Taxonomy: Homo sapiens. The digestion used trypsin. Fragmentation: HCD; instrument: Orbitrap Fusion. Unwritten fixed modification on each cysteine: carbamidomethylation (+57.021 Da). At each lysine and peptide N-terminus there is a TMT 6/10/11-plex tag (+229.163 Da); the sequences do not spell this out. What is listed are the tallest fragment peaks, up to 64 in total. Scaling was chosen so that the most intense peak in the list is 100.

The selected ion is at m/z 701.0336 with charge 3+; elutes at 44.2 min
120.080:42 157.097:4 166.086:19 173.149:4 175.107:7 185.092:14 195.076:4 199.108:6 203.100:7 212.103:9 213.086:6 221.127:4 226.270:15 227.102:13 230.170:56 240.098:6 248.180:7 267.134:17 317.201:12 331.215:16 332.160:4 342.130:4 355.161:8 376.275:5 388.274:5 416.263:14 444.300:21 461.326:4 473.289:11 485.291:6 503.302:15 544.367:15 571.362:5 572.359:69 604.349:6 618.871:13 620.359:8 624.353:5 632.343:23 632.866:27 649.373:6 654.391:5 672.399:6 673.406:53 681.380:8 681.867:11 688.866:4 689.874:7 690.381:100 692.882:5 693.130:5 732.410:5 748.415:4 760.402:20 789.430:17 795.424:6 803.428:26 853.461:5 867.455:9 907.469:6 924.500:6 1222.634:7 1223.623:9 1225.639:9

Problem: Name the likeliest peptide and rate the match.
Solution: SVSEQFKDPEQTTF, 99%

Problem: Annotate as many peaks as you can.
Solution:
immonium F	120.080
y1	166.086
internal TT-CO	175.107
internal DP-CO	185.092
internal PE-CO	199.108
internal TT	203.100
internal DP	213.086
internal PE	227.102
cleaved tag	230.170
y2	267.134
b1	317.201
internal DPE	342.130
internal PEQ	355.161
a2	388.274
internal KD	473.289
b3-H2O	485.291
b3	503.302
a4	604.349
internal FKD	620.359
b7-NH3^2	624.353
b4	632.343
b7^2	632.866
b8-H2O^2	681.380
b8-NH3^2	681.867
b8^2	690.381
a5	732.410
internal QFKD	748.415
b5	760.402
b10^2	803.428
b11^2	867.455
b6	907.469